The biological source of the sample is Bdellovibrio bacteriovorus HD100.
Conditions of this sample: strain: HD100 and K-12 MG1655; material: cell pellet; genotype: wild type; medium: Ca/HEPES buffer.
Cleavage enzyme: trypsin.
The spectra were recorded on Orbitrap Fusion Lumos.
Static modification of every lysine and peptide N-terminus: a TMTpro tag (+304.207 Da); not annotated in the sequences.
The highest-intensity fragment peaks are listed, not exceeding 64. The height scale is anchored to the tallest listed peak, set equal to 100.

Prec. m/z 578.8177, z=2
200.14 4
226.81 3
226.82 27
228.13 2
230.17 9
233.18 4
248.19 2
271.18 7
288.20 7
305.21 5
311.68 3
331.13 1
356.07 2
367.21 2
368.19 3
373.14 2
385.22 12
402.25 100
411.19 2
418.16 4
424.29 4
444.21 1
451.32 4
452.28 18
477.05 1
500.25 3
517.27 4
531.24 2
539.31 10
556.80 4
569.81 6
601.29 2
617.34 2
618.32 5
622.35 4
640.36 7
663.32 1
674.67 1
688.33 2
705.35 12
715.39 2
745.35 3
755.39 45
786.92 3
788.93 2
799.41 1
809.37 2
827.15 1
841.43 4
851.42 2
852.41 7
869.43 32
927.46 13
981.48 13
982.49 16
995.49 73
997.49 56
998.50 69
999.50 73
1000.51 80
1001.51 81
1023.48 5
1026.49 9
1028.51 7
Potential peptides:
1. FSTDNLR | 99%
Monoisotopic mass: 1155.6209 Da
Precursor error: -0.0 ppm
Explained intensity: 34%
Cleavages seen: 5 of 6
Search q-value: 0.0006
Protein: DNA gyrase subunit B (gyrB, Q6MRR8)
Neutral mass: 1155.621 Da
Peaks accounted for:
ion	m/z
y3	402.25
b4	755.39
b5	869.43
b1	452.28
y6	705.35
y3-NH3	385.22
b2	539.31
b5-NH3	852.41
y2-NH3	271.18
y2	288.20
b3	640.36
prec-H2O++	569.81
cleaved tag	305.21
y5	618.32
y4	517.27
b3-H2O	622.35
a5	841.43
a1	424.29
STDN internal	418.16
y4-NH3	500.25
y6-NH3	688.33
y5-NH3	601.29
b5-H2O	851.42
TDNL internal	444.21
TDN internal	331.13